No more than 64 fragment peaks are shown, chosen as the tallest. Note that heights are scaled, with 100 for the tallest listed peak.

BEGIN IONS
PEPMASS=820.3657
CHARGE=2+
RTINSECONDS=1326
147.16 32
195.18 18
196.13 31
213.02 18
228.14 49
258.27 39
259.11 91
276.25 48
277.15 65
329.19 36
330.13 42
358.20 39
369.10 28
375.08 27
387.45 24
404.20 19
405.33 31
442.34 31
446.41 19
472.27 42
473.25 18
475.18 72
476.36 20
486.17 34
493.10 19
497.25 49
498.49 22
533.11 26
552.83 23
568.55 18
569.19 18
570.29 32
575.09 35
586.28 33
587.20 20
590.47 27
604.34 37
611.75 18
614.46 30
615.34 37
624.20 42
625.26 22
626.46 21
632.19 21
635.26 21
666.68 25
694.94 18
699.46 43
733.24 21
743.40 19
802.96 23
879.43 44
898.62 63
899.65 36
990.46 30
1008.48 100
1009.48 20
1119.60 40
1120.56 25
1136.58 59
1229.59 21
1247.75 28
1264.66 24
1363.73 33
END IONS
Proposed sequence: EM(+15.99)VQQEFQEAQEK
Confidence in the match: confident, 99%
Modifications: oxidation on M2
Calculated monoisotopic mass: 1638.7196 Da
Precursor error: -1.6 ppm
Explained intensity: 38%
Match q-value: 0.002
From protein: Peptide chain release factor 1 (prfA, B8I562)
Residues: 75-87
Measured neutral mass: 1638.717 Da
Stretches of unproven order: E1-M2, F7-Q8
Matched peaks: y8 = 1008.48, b2-H2O = 259.11, y4 = 475.18, b2 = 277.15, y9 = 1136.58, y2 = 276.25, y7 = 879.43, b3-H2O = 358.20, b5-NH3 = 615.34, y5 = 604.34, b4-H2O = 486.17, y11 = 1363.73, y1 = 147.16, y10 = 1264.66, b5 = 632.19, y8 isotope = 1009.48, y4 isotope = 476.36, b6-H2O = 743.40, y3 = 404.20

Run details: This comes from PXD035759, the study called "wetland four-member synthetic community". A four-species synthetic wetland community (cellulolytic fermenter, sulfate reducer, hydrogenotrophic and acetoclastic methanogens) was grown on cellulose for 7 days, with or without daily sulfate addition, to study cross-feeding and the response to sulfate intrusion. Experimental condition: organism: Ruminiclostridium cellulolyticum + Desulfovibrio vulgaris + Methanospirillum hungatei + Methanosaeta concilii; strain: H10 + Hildenborough + JF-1 + GP6; material: cells (quad-culture cell pellet); medium: modified VM medium with 10 g/L cellulose. The proteins had been digested by trypsin. The instrument was LTQ Orbitrap Elite, and the fragmentation method was HCD. Low-resolution MS/MS; allow 0.5 m/z on fragment masses.